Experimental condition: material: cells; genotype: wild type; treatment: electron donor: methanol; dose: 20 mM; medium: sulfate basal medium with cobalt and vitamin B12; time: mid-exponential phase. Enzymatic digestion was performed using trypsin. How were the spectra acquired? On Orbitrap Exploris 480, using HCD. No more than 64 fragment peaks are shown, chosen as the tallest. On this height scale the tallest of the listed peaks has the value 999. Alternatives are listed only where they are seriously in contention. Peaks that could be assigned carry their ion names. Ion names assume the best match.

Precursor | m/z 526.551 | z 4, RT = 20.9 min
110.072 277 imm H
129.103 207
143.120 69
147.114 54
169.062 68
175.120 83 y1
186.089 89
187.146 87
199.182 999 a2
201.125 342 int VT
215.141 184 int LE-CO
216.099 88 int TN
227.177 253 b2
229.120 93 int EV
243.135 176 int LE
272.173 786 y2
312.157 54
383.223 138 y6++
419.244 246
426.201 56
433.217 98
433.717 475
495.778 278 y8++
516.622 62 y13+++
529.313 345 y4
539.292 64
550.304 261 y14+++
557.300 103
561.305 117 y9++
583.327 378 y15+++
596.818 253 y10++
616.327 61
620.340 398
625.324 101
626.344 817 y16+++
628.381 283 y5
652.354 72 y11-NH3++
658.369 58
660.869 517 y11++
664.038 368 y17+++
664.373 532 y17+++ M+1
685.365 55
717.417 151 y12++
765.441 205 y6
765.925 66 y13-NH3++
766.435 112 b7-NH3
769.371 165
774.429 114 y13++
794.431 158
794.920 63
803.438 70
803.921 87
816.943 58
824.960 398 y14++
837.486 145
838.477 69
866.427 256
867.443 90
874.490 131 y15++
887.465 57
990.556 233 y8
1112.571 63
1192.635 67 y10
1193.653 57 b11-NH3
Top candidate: LLEVTNIKAMPQHVKEPR
Probability: 0.99
PTMs: none | Monoisotopic mass: 2102.1670 Da | Explained intensity: 72% | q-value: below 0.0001 | From protein: Dissimilatory-type sulfite reductase subunit alpha (dsrA, A0A4P6I528) | Protein positions: 391-408 | Measured neutral mass: 2102.175 Da | Residues whose order the peaks leave open: P11-Q12, K15-E16